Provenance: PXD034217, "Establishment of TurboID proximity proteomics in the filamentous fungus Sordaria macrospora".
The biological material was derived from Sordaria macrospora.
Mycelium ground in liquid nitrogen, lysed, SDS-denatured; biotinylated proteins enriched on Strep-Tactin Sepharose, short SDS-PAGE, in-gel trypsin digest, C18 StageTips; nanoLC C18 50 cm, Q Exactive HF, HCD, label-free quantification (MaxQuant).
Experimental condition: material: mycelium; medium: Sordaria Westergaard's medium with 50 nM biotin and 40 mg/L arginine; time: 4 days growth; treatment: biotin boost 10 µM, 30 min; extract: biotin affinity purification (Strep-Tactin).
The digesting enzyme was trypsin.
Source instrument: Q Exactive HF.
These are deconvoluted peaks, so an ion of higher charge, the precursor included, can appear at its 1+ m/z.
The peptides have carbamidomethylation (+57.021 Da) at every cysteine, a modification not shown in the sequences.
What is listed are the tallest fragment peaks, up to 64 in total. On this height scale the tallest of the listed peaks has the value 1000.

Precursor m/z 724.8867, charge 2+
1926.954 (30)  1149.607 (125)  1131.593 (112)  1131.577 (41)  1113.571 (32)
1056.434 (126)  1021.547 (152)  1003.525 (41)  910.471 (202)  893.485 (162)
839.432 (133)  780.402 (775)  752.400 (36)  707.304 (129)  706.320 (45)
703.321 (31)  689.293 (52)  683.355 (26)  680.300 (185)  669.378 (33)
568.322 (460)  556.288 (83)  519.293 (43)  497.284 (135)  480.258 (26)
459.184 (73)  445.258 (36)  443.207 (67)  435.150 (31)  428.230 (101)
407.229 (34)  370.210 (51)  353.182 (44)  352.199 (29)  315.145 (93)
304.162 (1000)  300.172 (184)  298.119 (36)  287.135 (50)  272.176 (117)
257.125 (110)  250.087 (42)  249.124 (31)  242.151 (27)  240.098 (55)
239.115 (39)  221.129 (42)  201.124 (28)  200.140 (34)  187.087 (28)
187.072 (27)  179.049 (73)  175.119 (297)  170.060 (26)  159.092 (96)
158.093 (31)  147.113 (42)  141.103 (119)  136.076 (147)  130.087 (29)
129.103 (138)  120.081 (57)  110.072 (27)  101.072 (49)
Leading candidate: IWQQLPDAPGPAR 99%
Molecular formula: C66H101N19O18; Calculated monoisotopic mass: 1447.7572 Da; Precursor mass error: +1.1 ppm; Share of listed intensity explained: 50%; Backbone bonds with an ion: 8 of 12; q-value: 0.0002; Source protein: Uncharacterized protein (SMACR_03236, A0A8S9A1E8); Protein positions: 304-316; Protein's organism: Sordaria macrospora; Order not shown by the fragments: I1-W2, P9-A12
Peak labels: 780.402 y8, 568.322 y6, 175.119 y1, 300.172 b2, 893.485 y9, 1021.547 y10, 497.284 y5, 1149.607 y11, 272.176 a2, 1131.593 y11-H2O, 257.125 int(QQ), 428.230 b3, 159.092 W immonium, 315.145 int(WQ), 556.288 b4, 443.207 int(WQQ), 370.210 int(QQL), 101.072 Q immonium, 1003.525 y10-H2O, 669.378 b5, 158.093 y1-NH3, 187.072 int(DA), 242.151 int(QL), 480.258 y5-NH3, 683.355 y7